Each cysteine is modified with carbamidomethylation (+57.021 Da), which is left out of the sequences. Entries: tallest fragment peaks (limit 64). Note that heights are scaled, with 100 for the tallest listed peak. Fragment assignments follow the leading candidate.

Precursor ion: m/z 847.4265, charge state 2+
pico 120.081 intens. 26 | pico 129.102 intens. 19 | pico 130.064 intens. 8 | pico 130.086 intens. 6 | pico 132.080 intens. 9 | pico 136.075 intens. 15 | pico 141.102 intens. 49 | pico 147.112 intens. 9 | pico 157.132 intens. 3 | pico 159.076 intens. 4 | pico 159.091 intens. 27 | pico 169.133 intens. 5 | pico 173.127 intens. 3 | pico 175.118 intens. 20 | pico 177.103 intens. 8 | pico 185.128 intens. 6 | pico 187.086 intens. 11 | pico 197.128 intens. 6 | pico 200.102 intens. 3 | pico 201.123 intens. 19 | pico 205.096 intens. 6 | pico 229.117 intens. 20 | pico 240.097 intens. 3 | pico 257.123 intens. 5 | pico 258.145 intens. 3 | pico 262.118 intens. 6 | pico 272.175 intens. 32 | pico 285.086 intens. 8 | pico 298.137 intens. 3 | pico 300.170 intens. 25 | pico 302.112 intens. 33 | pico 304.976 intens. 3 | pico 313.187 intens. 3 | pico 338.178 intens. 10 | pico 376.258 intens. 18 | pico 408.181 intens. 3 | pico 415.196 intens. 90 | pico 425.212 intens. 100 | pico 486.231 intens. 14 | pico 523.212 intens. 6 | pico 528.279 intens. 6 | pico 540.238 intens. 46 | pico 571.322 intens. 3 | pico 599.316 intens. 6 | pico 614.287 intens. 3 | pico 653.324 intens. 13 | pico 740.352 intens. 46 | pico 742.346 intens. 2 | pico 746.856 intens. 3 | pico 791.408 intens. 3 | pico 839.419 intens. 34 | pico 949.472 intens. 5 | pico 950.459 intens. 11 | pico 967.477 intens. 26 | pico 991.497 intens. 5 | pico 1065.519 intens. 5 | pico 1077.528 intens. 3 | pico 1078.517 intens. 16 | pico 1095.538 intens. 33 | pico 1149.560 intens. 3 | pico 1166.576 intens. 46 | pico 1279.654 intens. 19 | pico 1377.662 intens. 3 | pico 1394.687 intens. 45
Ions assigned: imm Y (136.075), internal LA-CO (157.132), imm W (159.091), internal SL-CO (173.127), y1 (175.118), internal LA (185.128), internal AQ (200.102), internal SL (201.123), internal DL (229.117), internal QQ (257.123), a2 (272.175), b2 (300.170), internal WD (302.112), internal LAQ (313.187), y2 (338.178), y3-NH3 (408.181), b3 (415.196), y3 (425.212), internal WDLA (486.231), y4-NH3 (523.212), b4 (528.279), y4 (540.238), a5 (571.322), b5 (599.316), y5 (653.324), y6 (740.352), y7 (839.419), y8-H2O (949.472), y8-NH3 (950.459), y8 (967.477), y9-H2O (1077.528), y9-NH3 (1078.517), y9 (1095.538), y10 (1166.576), y11 (1279.654), y12-NH3 (1377.662), y12 (1394.687)
Candidates, best first: {"IWDLAQQVSLN(deam)SYR": "secure"}
Modified residues: deamidation on N11
Theoretical neutral mass: 1692.8471 Da
Error: -5.1 ppm
Bond coverage: 12 of 13
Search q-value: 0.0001
Protein: Methylosome protein WDR77 (Wdr77, Q99J09)
Organism: Mus musculus

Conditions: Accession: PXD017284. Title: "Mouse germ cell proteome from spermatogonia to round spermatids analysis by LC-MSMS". organism=Mus musculus. The proteins underwent trypsin digestion. Spectra were acquired by HCD fragmentation; the instrument was Q Exactive HF.